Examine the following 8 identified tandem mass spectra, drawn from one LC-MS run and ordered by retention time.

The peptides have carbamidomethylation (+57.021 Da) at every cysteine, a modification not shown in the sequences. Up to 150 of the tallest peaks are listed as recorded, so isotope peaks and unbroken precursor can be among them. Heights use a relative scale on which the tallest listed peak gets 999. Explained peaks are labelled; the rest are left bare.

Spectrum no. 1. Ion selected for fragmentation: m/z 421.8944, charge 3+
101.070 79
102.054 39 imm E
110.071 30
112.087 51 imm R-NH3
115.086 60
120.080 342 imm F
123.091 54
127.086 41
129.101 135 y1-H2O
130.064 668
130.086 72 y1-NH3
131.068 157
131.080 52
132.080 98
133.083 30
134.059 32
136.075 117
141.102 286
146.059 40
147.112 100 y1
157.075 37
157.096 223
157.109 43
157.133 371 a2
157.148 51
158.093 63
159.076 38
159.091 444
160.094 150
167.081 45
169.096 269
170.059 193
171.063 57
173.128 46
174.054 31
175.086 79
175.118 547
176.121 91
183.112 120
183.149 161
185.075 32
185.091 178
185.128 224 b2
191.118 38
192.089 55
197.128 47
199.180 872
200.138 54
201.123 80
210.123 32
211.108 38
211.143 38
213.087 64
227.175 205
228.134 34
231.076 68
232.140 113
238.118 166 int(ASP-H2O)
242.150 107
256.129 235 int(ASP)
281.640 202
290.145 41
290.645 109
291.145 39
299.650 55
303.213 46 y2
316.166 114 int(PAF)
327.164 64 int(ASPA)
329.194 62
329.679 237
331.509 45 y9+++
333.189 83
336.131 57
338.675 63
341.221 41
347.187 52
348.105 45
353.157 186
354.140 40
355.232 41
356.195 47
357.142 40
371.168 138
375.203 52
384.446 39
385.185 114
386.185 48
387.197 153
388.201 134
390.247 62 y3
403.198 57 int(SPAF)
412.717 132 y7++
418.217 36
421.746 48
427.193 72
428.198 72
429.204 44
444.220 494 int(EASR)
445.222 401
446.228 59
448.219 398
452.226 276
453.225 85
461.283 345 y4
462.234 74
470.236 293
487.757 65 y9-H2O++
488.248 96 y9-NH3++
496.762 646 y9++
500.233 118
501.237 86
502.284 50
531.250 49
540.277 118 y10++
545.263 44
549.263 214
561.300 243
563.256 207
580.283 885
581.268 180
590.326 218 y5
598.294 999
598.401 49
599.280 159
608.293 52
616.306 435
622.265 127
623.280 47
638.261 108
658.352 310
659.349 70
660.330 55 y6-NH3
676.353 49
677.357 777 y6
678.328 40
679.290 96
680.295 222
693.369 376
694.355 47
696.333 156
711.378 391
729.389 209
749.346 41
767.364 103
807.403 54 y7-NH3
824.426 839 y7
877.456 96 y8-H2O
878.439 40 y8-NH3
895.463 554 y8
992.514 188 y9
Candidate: IASPAFSEASRK
ID confidence: confident

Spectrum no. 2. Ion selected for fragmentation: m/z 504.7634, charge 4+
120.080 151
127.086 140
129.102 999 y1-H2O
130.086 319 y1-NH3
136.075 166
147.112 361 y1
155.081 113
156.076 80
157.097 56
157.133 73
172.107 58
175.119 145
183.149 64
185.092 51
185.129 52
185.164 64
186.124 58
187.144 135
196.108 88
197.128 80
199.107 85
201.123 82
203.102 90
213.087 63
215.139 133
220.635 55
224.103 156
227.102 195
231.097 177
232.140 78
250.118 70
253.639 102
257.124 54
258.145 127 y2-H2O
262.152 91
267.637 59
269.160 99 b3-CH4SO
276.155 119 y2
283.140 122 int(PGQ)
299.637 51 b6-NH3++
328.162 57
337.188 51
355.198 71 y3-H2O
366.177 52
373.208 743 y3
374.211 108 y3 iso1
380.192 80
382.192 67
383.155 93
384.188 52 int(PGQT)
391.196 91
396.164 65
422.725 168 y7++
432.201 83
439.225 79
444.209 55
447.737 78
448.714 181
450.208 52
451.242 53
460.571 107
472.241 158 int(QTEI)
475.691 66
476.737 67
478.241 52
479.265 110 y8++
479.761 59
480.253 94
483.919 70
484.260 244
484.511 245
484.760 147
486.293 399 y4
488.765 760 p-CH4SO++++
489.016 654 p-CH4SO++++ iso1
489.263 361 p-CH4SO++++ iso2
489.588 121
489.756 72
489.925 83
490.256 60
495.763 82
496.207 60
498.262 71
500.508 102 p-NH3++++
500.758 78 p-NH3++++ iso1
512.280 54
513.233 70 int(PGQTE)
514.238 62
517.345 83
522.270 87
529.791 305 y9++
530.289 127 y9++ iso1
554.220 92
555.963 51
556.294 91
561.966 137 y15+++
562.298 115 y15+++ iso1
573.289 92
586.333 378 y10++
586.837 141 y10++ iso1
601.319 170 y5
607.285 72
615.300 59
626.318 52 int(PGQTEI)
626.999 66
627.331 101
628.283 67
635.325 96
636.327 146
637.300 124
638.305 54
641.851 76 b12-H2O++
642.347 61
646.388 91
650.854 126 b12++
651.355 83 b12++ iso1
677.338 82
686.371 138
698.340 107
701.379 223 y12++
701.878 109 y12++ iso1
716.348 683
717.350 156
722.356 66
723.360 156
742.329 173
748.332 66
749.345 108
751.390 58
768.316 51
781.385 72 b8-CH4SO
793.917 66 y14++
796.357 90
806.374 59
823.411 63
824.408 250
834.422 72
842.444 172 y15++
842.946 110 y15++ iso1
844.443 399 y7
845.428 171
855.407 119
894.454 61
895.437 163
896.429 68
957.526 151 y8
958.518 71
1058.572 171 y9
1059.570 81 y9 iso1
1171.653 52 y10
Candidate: M[Oxidation]GKPGQTEITLKDDLPEK
ID confidence: confident

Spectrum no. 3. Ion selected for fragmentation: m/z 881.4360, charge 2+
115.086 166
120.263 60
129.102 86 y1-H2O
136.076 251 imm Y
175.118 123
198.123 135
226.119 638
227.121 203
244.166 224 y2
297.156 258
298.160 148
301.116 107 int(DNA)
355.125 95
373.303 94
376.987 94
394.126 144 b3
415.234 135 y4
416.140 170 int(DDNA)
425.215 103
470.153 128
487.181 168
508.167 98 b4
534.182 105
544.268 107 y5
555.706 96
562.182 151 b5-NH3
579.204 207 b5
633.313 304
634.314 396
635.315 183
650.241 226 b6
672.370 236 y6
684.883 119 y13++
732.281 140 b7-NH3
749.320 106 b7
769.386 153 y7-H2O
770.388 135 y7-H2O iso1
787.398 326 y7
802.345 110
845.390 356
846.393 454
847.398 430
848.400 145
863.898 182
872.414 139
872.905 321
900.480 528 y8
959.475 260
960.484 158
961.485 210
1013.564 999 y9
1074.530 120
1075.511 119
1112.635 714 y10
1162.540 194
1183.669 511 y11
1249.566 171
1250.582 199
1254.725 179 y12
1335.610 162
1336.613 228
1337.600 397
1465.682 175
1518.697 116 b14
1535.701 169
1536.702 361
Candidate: YDDNAAVLIDKEGNPK
ID confidence: confident

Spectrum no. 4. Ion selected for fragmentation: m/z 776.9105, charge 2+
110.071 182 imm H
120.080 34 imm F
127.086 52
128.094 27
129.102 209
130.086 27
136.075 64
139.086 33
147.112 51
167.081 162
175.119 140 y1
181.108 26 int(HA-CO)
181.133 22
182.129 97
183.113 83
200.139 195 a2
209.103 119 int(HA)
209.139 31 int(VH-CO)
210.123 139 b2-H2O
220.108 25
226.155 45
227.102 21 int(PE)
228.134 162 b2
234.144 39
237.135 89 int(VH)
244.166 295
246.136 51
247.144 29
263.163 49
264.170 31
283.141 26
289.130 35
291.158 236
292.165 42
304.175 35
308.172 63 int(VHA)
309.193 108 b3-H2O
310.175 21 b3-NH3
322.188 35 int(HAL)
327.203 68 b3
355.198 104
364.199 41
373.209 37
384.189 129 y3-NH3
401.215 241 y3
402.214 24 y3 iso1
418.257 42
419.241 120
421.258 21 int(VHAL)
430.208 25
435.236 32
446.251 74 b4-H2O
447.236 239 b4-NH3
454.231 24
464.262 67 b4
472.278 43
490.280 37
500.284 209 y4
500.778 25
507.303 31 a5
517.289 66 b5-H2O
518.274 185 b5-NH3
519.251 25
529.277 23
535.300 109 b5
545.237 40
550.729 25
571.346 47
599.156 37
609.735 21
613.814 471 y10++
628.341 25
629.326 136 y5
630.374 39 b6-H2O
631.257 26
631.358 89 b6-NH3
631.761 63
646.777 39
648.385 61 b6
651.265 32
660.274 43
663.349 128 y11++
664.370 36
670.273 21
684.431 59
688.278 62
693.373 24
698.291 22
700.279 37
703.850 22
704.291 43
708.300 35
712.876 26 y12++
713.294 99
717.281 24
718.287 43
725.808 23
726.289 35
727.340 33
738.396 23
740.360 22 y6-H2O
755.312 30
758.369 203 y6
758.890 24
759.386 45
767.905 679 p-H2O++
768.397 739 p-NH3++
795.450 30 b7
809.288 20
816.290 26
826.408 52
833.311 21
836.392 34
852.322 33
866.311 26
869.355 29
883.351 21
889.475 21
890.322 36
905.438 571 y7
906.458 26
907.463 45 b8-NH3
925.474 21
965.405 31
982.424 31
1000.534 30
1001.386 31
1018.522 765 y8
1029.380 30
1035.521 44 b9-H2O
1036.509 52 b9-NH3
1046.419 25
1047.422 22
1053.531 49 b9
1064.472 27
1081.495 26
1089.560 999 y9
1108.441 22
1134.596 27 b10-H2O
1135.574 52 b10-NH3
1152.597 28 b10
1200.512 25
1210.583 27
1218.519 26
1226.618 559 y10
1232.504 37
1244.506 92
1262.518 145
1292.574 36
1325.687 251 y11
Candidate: QVVHALFEEVPER
ID confidence: confident

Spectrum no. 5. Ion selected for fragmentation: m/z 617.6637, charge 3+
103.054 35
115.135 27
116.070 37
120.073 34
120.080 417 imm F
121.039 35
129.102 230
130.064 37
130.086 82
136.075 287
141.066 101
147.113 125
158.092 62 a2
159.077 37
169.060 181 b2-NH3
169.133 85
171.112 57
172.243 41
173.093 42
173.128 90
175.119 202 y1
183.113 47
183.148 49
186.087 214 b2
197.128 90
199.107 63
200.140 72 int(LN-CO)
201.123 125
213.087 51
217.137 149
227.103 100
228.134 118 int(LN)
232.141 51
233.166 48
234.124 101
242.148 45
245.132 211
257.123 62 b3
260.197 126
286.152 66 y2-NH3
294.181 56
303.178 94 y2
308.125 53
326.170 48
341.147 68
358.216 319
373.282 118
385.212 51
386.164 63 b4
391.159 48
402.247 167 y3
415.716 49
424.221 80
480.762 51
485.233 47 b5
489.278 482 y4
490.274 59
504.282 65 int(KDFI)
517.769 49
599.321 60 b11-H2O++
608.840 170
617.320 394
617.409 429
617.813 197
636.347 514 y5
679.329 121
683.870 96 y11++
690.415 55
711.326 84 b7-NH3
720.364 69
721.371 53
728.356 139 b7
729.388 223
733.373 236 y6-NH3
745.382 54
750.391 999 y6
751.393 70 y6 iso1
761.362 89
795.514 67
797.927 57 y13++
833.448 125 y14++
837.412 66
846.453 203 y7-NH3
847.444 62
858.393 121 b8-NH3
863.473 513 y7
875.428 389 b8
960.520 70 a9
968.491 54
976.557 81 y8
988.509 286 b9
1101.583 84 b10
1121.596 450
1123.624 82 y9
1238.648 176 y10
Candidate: ANAEVKDFILNFSVQR
ID confidence: confident

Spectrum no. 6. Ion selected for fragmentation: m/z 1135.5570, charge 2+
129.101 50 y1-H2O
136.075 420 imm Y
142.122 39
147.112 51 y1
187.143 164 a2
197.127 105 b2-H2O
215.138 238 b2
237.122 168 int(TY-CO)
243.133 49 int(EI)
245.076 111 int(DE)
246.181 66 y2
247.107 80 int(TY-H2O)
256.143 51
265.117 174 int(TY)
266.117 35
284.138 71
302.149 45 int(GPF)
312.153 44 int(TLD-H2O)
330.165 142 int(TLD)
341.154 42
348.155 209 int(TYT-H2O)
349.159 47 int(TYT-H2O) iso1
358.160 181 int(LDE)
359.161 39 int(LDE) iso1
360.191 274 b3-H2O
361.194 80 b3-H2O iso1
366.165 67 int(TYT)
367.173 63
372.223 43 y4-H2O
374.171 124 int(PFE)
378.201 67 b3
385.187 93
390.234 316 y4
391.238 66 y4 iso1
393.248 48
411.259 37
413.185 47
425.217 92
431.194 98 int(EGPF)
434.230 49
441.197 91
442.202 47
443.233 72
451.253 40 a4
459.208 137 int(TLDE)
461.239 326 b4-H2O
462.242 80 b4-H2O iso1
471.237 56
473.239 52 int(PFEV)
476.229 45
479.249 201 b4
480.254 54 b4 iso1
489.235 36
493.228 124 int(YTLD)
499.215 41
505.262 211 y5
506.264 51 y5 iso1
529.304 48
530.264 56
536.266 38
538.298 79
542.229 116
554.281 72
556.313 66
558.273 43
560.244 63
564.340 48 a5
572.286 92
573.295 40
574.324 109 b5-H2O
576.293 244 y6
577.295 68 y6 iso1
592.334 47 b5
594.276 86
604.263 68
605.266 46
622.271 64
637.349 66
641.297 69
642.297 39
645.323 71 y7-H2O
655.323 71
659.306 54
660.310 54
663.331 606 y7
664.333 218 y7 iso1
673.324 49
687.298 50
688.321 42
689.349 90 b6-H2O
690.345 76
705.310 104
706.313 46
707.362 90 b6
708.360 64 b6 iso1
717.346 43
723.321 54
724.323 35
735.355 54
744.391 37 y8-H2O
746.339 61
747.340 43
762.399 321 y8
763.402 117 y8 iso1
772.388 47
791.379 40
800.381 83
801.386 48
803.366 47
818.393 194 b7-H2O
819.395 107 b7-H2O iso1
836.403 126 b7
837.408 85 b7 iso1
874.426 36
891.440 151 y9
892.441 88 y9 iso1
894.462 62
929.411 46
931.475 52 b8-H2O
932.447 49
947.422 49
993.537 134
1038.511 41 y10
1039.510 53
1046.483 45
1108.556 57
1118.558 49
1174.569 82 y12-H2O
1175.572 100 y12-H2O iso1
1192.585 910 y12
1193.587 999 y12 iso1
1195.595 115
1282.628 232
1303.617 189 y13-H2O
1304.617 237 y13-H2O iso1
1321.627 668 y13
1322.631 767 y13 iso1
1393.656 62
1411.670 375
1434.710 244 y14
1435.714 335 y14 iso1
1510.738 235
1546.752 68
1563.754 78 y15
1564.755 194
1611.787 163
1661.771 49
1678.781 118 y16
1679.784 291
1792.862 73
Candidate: LTYTLDEIEGPFEVSADGSVK
ID confidence: confident
Probable co-eluting peptide: GVYGPWTVESSDVQEVISYR, 2+, precursor 1136.05. Ions: y3 425.217, y4 538.298, b6 660.310, y7 894.462, y8 993.537, y9 1108.556, y10 1195.595, y11 1282.628, y12 1411.670, y13 1510.738, y14 1611.787

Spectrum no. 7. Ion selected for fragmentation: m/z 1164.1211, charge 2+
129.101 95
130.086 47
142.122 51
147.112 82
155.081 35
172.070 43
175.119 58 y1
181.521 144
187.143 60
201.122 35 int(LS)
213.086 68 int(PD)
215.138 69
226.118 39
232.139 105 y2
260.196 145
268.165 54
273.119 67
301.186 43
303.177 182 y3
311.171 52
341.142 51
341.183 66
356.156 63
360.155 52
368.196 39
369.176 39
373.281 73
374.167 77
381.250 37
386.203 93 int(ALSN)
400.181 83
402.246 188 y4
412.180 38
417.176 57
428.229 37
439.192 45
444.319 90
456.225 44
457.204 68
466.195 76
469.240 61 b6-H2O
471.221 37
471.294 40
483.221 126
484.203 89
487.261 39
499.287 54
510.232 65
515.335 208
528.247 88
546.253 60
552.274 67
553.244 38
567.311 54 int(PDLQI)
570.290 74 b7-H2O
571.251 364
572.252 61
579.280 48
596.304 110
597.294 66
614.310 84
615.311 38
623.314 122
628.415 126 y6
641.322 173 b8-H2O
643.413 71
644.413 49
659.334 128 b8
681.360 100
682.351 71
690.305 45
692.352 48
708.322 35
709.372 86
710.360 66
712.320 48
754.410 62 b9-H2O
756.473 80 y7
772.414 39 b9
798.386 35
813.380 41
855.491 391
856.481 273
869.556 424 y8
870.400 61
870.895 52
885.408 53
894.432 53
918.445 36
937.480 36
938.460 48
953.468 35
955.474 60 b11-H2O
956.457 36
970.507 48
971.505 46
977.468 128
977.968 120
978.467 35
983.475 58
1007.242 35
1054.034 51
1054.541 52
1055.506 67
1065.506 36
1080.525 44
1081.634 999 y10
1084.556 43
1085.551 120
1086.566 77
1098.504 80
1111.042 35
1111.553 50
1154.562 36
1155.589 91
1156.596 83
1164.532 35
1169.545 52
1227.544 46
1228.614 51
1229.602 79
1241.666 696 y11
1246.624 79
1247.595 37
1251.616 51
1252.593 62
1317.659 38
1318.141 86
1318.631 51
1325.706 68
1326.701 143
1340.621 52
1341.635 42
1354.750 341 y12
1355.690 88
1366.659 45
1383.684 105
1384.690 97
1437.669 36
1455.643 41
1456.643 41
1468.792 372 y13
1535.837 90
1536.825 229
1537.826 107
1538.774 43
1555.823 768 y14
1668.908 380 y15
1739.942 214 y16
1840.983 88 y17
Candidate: IGGSTATALSNLCPDLQIIVAGR
ID confidence: confident

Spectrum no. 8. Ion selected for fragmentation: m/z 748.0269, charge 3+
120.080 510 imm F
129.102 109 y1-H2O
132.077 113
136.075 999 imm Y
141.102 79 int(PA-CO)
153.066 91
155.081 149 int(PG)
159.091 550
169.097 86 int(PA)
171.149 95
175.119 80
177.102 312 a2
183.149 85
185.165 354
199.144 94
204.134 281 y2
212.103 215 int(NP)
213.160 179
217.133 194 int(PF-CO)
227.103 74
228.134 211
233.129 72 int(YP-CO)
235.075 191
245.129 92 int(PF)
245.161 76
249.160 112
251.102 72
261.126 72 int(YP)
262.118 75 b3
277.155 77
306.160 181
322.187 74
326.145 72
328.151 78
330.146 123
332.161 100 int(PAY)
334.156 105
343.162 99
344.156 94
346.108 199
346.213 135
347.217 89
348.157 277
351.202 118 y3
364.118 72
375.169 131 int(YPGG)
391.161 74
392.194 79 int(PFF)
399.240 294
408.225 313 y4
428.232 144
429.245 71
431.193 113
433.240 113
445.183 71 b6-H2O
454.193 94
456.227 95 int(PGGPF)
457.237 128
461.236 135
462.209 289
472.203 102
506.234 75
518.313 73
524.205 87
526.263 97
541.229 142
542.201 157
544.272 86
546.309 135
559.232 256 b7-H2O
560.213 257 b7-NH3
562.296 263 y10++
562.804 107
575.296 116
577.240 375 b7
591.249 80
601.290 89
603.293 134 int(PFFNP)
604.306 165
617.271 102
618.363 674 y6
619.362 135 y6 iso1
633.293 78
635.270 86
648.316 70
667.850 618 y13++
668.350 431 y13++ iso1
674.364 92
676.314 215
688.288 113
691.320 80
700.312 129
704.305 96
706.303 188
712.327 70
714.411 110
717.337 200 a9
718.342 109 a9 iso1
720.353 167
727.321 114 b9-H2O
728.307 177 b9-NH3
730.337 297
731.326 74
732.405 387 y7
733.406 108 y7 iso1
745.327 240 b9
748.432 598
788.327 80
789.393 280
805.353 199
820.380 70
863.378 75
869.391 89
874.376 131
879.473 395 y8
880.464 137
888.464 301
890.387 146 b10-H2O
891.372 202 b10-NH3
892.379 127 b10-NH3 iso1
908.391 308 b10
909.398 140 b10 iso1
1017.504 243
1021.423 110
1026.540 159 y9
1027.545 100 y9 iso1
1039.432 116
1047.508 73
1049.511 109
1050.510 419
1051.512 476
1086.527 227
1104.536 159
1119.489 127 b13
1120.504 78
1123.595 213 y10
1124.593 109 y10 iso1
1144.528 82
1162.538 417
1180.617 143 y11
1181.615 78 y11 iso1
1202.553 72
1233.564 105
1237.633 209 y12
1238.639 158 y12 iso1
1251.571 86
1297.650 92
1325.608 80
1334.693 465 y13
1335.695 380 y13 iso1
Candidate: GFGGSGNPAYPGGPFFNPLGFGK
ID confidence: confident

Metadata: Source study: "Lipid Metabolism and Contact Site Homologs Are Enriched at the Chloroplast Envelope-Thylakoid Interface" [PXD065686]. organism=Lathyrus oleraceus. Sample conditions: material: chloroplast membrane fraction; extract: sucrose gradient membrane fraction, in-gel tryptic digest. The digestion used trypsin. The data come from Orbitrap Eclipse.